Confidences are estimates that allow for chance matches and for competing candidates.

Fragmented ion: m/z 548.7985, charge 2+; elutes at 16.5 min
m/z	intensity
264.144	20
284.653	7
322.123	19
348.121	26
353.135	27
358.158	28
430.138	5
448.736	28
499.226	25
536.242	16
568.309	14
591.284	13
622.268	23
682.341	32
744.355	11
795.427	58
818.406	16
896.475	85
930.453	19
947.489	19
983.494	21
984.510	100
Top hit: LSTIDEYKK
Posterior probability: 0.99
Close rivals: -
Modifications: none
Molecular formula: C49H81N11O17
Monoisotopic mass: 1095.5812 Da
Mass error: +1.1 ppm
Share of listed intensity explained: 41%
Neutral mass: 1095.582 Da
Fragment annotation: 682.341 [y5]; 795.427 [y6]; 896.475 [y7]; 448.736 [y7 2+]; 983.494 [y8]; 358.158 [internal IDE]

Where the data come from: In terms of species, the sample is from Flavobacterium johnsoniae. Proteolytic enzyme: trypsin. Run on timsTOF Pro.